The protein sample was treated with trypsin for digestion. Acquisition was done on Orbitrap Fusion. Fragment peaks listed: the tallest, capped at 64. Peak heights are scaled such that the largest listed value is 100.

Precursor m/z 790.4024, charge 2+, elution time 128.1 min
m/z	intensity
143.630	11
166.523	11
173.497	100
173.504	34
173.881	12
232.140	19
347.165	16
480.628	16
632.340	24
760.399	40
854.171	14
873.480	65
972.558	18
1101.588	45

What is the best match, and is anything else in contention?
SDLYEVIQATLDGR
P(correct): 99%

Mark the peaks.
{"y2": 232.14, "y3": 347.17, "y6": 632.34, "y7": 760.40, "y8": 873.48, "y9": 972.56, "y10": 1101.59}

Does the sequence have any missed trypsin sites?
Zero.